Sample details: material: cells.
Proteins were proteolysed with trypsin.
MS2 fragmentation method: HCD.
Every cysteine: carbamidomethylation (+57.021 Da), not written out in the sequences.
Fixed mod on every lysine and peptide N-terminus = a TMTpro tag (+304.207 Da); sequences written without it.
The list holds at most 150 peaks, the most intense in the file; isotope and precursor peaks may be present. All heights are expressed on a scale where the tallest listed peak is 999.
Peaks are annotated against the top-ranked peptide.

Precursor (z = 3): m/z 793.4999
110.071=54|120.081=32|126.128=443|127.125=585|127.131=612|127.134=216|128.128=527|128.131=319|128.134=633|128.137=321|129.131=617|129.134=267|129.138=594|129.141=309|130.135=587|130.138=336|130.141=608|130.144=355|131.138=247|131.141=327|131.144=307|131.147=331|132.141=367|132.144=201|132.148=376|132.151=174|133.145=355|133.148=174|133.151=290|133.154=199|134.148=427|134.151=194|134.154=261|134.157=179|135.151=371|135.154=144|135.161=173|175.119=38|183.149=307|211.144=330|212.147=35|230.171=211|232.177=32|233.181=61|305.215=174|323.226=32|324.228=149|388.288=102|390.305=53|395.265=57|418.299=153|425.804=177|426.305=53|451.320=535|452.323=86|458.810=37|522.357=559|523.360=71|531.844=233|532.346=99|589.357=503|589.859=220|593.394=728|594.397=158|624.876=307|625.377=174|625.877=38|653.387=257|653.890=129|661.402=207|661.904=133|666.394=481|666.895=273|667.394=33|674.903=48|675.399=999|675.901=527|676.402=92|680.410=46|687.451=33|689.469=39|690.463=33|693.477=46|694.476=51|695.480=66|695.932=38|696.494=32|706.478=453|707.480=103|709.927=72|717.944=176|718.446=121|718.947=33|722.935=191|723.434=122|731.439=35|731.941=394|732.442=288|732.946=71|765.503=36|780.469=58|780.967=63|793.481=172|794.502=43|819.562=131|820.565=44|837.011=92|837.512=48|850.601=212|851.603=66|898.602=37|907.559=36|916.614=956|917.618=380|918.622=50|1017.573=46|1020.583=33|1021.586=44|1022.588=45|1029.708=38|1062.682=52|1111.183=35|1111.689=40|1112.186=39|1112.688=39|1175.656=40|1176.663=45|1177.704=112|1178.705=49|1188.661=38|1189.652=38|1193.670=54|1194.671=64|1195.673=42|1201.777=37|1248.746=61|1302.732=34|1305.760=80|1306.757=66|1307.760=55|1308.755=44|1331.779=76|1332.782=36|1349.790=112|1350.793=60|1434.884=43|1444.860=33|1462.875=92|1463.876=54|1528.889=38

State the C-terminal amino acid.
Lysine, i.e. K.

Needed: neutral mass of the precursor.
Subtract 1.00728 from the m/z and multiply the result by 3: 2377.478 Da.

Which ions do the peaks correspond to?
ion	m/z
y1 +K	451.320
y2 +A	522.357
y3 +A	593.394
y4 +L	706.478
y5 +L	819.562
y6 +P	916.614
y6 2+	458.810
y7 +I	1029.708
y9 +AT	1201.777
y12 +PDD	1528.889
b1 +L	418.299
b2 +K	850.601
b2 2+	425.804
b4 +PD	1062.682
b4 2+	531.844
b5 +D	1177.704
b5 2+	589.357
b6 +A	1248.746
b6 2+	624.876
b7 +T	1349.790
b7 2+	675.399
b8 +I	1462.875
b8 2+	731.941
b9 2+ +P	780.469
b10 2+ +L	837.011
b7-H2O	1331.779
b7-H2O 2+	666.394
b8-H2O	1444.860
b8-H2O 2+	722.935
a1	390.305
a8	1434.884
internal-IP-CO	183.149
internal-IP	211.144
internal-IPL	324.228
internal-PLLA	395.265
whole tag	305.215
reporter	126.128
reporter	127.125
reporter	127.131
reporter	127.134
reporter	128.128
reporter	128.131
reporter	128.134
reporter	128.137
reporter	129.131
reporter	129.134
reporter	129.138
reporter	129.141
reporter	130.135
reporter	130.138
reporter	130.141
reporter	130.144
reporter	131.138
reporter	131.141
reporter	131.144
reporter	131.147
reporter	132.141
reporter	132.144
reporter	132.148
reporter	132.151
reporter	133.145
reporter	133.148
reporter	133.151
reporter	133.154
reporter	134.148
reporter	134.151
reporter	134.154
reporter	134.157
reporter	135.151
reporter	135.154
reporter	135.161
internal-IP isotope	212.147
b2 2+ isotope	426.305
y1 isotope	452.323
y2 isotope	523.360
b4 2+ isotope	532.346
b5 2+ isotope	589.859
y3 isotope	594.397
b6 2+ isotope	625.377
b6 2+ 2nd isotope	625.877
b7-H2O 2+ isotope	666.895
b7-H2O 2+ 2nd isotope	667.394
b7 2+ isotope	675.901
b7 2+ 2nd isotope	676.402
y4 isotope	707.480
b8-H2O 2+ isotope	723.434
b8 2+ isotope	732.442
b8 2+ 2nd isotope	732.946
b9 2+ isotope	780.967
y5 isotope	820.565
b10 2+ isotope	837.512
b2 isotope	851.603
y6 isotope	917.618
y6 2nd isotope	918.622
b5 isotope	1178.705
b7-H2O isotope	1332.782
b7 isotope	1350.793
b8 isotope	1463.876

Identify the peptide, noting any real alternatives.
1. LKPDDATIPLLAAK 99%

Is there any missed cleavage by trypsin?
No missed sites.

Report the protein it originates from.
Tetratricopeptide repeat protein 7B (TTC7B, Q86TV6), residues 426 to 439.

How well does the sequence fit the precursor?
From the calculated m/z, 793.4995, an error of +0.5 ppm follows.

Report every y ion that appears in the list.
y1, y2, y3, y4, y5, y6, y7, y9 and y12.